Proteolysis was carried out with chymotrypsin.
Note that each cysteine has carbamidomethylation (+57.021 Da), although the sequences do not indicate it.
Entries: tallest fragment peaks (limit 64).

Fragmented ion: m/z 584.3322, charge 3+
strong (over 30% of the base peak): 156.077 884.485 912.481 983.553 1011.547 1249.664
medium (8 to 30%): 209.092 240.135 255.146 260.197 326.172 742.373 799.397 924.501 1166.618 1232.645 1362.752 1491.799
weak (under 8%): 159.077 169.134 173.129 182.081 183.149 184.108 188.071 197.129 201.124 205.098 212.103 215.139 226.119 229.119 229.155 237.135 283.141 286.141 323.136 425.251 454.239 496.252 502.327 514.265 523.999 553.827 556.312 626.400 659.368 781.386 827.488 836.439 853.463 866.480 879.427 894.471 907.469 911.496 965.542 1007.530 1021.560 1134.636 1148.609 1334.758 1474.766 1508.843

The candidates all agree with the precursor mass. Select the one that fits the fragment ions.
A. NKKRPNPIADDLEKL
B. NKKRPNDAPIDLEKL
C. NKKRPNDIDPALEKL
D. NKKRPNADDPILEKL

Answer: B

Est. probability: 0.99
Identified fragments: 226.119 b2-17, 260.197 y2, 326.172 internal PID, 454.239 b8-17^2+, 502.327 y4, 827.488 y7, 836.439 b7-17, 853.463 b7, 907.469 b8-17, 924.501 b8, 1021.560 b9, 1134.636 b10, 1232.645 b11-17, 1249.664 b11, 1334.758 a12, 1362.752 b12, 1474.766 b13-17, 1491.799 b13, 1508.843 y13